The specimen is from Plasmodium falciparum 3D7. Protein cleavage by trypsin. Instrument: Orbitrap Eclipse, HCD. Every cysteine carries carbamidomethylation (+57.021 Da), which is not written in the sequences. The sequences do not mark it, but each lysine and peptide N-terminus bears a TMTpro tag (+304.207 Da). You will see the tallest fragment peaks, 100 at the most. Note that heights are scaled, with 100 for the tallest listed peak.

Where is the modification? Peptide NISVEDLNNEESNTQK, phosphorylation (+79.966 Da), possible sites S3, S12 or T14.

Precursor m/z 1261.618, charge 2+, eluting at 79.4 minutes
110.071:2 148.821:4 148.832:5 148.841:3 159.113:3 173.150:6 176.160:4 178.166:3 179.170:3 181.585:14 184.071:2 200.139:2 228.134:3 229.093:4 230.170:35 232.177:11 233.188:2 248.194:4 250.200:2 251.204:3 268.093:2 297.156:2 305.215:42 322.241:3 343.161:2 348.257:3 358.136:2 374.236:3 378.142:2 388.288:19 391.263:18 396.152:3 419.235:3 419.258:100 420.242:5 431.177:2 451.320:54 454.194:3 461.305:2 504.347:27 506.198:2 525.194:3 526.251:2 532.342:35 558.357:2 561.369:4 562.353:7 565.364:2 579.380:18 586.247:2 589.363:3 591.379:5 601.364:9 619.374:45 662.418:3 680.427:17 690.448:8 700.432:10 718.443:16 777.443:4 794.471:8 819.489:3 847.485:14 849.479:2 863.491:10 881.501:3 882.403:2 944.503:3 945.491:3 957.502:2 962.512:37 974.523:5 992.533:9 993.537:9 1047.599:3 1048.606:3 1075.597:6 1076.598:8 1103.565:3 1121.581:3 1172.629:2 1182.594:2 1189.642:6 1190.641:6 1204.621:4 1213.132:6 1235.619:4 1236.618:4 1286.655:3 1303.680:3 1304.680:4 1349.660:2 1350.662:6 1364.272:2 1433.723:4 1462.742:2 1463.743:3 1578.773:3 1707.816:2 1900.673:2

S12 accounts for y3 at 680.427 and y4 at 794.471, which T14 cannot do. The ions b3 at 619.374, b4 at 718.443 and b6 at 962.512 fit S12 and not S3. The site is S12, and the peptide is written NISVEDLNNEES[+79.9663]NTQK.

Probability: 99%
Marked peaks: 451.320 y1, 579.380 y2, 680.427 y3, 794.471 y4, 419.258 b1, 532.342 b2, 619.374 b3, 718.443 b4, 847.485 b5, 962.512 b6, 1075.597 b7, 1189.642 b8, 1303.680 b9, 561.369 y2-H2O, 562.353 y2-NH3, 662.418 y3-H2O, 777.443 y4-NH3, 863.491 y5-H3PO4, 992.533 y6-H3PO4, 1121.581 y7-H3PO4, 1235.619 y8-H3PO4, 1349.660 y9-H3PO4, 1462.742 y10-H3PO4, 601.364 b3-H2O, 700.432 b4-H2O, 944.503 b6-H2O, 945.491 b6-NH3, 1286.655 b9-NH3, 391.263 a1, 504.347 a2, 591.379 a3, 690.448 a4, 819.489 a5, 1047.599 a7, 200.139 internal LN-CO, 228.134 internal LN, 229.093 internal NN, 343.161 internal DLN, 358.136 internal NNE, 431.177 internal SVED, 305.215 cleaved tag, 993.537 y6-H3PO4 iso1, 1048.606 a7 iso1, 1076.598 b7 iso1, 1190.641 b8 iso1, 1236.618 y8-H3PO4 iso1, 1463.743 y10-H3PO4 iso1